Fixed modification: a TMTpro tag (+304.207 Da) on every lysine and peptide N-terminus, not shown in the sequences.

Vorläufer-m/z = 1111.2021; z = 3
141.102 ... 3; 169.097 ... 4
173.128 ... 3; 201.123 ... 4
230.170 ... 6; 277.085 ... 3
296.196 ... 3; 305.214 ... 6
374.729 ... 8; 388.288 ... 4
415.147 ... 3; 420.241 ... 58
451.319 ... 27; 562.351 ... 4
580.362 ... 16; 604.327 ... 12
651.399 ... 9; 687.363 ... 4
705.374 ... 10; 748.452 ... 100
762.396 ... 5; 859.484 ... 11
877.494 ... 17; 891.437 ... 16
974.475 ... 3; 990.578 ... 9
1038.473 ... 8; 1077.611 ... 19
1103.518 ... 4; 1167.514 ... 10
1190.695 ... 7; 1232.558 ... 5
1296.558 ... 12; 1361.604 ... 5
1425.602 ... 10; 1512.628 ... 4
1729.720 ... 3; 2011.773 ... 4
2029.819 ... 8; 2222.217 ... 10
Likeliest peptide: DPSTGEM(ox)EEESTDENGLLSLEPAEK, confident
Mods: oxidation on M7; Theoretical neutral mass: 3330.5794 Da; Precursor mass error: +1.5 ppm; Bonds covered: 18 of 24; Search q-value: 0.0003; From protein: Cell surface glycoprotein MUC18 (Mcam, Q8R2Y2); Species: Mus musculus; Order not shown by the fragments: P2-S3, T12-L17
Explained peaks:
141.102 int(PA-CO)
169.097 int(PA)
173.128 int(LS-CO)
201.123 int(LS)
277.085 int(EM(ox))
305.214 whole tag
374.729 y4 2+
420.241 b1
451.319 y1
562.351 y2-H2O
580.362 y2
604.327 b3
651.399 y3
687.363 b4-H2O
705.374 b4
748.452 y4
762.396 b5
859.484 y5-H2O
877.494 y5
891.437 b6
974.475 b7-CH4SO
990.578 y6
1038.473 b7
1077.611 y7
1103.518 b8-CH4SO
1167.514 b8
1190.695 y8
1232.558 b9-CH4SO
1296.558 b9
1361.604 b10-CH4SO
1425.602 b10
1512.628 b11
2011.773 b16-NH3

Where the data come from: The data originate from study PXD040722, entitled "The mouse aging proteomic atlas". Material from Mus musculus was analysed. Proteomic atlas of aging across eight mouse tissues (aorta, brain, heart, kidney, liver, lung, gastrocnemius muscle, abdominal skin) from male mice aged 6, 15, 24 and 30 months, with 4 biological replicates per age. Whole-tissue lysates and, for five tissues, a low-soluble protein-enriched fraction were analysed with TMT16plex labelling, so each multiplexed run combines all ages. The sample: strain: C57BL/6J; genotype: wild type; mixed in run: ages 6, 15, 24 and 30 months. Proteins were subjected to digestion with trypsin. What were the spectra measured on? Orbitrap Fusion Lumos.